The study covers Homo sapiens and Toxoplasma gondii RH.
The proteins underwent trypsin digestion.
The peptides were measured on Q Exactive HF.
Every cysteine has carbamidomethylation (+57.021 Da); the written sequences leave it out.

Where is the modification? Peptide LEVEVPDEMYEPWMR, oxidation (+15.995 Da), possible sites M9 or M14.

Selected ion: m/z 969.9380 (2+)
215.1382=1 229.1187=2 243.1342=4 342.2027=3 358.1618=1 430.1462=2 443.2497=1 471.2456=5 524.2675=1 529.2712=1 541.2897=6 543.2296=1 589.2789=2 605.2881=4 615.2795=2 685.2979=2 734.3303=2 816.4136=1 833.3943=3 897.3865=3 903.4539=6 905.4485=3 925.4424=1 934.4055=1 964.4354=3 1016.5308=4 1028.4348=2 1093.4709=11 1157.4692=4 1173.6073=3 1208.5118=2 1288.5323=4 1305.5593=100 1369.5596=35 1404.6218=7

LEVEVPDEMYEPWM(+15.99)R, modified at M14. The ion evidence from y4 at 605.2881, y5 at 734.3303 and y6 at 897.3865 matches a modified M14 and not a modification on M9.

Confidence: 99%
Labelled peaks: 215.1382 -> a2, 243.1342 -> b2, 342.2027 -> b3, 358.1618 -> int(EVE), 443.2497 -> a4, 471.2456 -> b4, 541.2897 -> y4-CH4SO, 605.2881 -> y4, 734.3303 -> y5, 833.3943 -> y6-CH4SO, 897.3865 -> y6, 964.4354 -> y7-CH4SO, 1028.4348 -> y7, 1157.4692 -> y8, 1208.5118 -> y9-CH4SO, 1305.5593 -> y10-CH4SO, 1369.5596 -> y10, 1404.6218 -> y11-CH4SO